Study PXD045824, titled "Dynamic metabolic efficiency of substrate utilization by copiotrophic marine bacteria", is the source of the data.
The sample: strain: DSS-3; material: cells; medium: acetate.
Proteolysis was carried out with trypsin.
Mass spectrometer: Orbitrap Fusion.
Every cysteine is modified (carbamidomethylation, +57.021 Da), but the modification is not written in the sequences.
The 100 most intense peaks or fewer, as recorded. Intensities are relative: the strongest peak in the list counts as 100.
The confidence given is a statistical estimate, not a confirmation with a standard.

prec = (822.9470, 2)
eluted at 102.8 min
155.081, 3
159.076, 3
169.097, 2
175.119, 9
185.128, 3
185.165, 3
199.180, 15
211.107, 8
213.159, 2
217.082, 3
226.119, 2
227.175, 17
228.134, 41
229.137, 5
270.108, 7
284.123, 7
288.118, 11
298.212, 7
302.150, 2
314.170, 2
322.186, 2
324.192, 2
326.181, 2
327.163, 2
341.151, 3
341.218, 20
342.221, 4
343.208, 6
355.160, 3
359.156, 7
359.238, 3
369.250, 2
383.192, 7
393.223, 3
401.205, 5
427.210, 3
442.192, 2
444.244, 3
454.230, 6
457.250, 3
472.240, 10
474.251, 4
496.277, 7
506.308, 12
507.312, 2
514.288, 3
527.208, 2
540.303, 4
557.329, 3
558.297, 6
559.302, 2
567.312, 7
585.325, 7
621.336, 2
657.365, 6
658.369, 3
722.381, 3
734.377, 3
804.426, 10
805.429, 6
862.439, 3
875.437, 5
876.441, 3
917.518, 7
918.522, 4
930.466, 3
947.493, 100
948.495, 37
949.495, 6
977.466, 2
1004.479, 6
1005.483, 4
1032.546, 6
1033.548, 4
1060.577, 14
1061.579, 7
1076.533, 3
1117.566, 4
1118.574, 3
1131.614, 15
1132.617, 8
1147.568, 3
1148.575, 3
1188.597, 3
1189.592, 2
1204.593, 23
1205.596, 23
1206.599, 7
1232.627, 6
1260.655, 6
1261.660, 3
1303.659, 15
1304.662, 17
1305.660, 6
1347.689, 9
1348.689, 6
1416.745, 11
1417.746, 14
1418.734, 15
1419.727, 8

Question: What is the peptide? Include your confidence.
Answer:
* LLASEALPQTDLAFR - high

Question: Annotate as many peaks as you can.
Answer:
175.12 y1
199.18 a2
227.18 b2
270.11 internal-ASE-H2O
288.12 internal-ASE
298.21 b3
314.17 internal-EAL
322.19 y2
327.16 internal-PQT
359.16 internal-ASEA
393.22 y3
401.21 internal-LASE
442.19 internal-PQTD
474.25 y8^2
496.28 b5-H2O
506.31 y4
507.31 y4+i
514.29 b5
557.33 a6
567.31 b6-H2O
585.33 b6
621.34 y5
722.38 y6
930.47 y8-NH3
947.49 y8
948.50 y8+i
949.50 y8+2i
1060.58 y9
1061.58 y9+i
1131.61 y10
1132.62 y10+i
1260.66 y11
1261.66 y11+i
1347.69 y12
1348.69 y12+i
1418.73 y13
1419.73 y13+i
Probable second peptide in the scan: VQLVGDDLFVTNPAR, charge 2, m/z 822.44; its peaks: b2 228.13, b3 341.22, y3 343.21, y4 457.25, y5 558.30, y6 657.37, y8 917.52, y9 1032.55, y10 1147.57, y11 1204.59, y12 1303.66, y13 1416.75